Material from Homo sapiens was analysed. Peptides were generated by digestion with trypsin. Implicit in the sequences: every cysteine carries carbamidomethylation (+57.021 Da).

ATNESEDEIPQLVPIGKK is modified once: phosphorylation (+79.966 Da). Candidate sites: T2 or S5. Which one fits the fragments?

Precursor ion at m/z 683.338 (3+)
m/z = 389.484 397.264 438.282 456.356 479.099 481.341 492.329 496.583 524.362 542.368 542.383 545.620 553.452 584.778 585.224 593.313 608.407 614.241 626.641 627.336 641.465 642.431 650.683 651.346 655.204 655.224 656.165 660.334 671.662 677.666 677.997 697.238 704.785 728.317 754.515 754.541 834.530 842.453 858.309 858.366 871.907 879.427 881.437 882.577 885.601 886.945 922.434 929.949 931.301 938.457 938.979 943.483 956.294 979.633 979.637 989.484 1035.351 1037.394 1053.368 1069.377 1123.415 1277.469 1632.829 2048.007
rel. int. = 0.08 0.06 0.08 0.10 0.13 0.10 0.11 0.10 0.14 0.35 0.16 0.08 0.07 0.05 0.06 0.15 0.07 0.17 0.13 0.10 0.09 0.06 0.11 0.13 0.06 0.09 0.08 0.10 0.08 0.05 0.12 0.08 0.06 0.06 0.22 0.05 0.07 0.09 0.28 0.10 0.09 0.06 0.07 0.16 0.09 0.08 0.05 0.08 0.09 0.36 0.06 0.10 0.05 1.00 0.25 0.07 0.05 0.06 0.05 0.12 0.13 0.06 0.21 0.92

S5 bears the modification, and the peptide is ATNES(ph)EDEIPQLVPIGKK. The ions y15(2+) at 881.437, y16(2+) at 938.457 and y14 at 1632.829 fit S5 and not T2.

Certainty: high, 99%
Peak annotations: 542.368 y5, 754.515 y7, 882.577 y8, 979.633 y9, 1632.829 y14, 881.437 y15(2+), 938.457 y16(2+), 956.294 b8, 1069.377 b9, 929.949 y16-NH3(2+), 614.241 b6-H3PO4, 858.309 b8-H3PO4, 1277.469 b11-NH3, 650.683 precursor-H3PO4(3+), 677.666 precursor-NH3(3+), 2048.007 precursor, 677.997 precursor-NH3(3+) M+1